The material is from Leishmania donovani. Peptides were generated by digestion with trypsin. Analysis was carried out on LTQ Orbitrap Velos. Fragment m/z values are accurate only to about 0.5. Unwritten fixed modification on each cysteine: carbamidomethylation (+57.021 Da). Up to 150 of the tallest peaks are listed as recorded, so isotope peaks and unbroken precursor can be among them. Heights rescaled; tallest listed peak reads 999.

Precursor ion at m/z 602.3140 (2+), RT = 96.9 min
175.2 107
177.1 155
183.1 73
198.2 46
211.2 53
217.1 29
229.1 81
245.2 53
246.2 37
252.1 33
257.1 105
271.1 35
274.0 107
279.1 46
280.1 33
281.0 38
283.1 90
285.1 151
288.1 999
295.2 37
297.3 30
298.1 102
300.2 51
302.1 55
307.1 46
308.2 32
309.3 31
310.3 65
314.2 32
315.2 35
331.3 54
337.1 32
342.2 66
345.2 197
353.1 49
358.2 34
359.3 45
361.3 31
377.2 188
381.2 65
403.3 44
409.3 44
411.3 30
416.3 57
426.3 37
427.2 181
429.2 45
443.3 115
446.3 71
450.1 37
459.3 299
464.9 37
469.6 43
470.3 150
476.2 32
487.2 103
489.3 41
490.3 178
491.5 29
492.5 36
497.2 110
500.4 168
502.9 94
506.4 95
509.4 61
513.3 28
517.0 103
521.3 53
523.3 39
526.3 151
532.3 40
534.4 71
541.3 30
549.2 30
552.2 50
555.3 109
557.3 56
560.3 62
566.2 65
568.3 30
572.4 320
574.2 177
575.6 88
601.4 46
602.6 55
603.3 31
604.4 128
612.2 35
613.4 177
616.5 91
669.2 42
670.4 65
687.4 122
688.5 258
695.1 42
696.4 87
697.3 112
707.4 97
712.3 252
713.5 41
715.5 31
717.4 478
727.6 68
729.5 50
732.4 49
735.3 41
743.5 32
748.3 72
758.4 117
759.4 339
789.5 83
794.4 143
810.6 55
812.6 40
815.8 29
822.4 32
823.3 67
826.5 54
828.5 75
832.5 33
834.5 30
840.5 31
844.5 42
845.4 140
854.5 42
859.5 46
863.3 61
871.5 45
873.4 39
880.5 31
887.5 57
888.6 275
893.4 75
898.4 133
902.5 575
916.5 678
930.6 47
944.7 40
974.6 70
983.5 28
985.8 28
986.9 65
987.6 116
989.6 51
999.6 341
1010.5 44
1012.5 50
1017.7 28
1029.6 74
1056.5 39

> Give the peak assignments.
y1 (175.2) | y2 (288.1) | b3 (331.3) | y3 (416.3) | b4 (446.3) | y4-NH3 (500.4) | y5 (616.5) | y6 or b7 (687.4) | y7 (758.4) | y8 (873.4) | b9-H2O (898.4) | b9 (916.5) | b10-NH3 (1012.5) | b10 (1029.6)

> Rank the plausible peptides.
GWSDAAVTQLR (prob. 0.95)

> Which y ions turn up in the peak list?
y1, y2, y3, y5, y7 and y8.

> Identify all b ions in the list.
b3, b4, b9 and b10.

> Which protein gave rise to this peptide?
Uncharacterized protein (CGC21_17295, E9BGA2), residues 376 to 386; it is shared, with other genes numbering 2.

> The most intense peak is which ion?
The ion at m/z 288.1 is y2, corresponding to the last 2 residues (LR), charge 1+.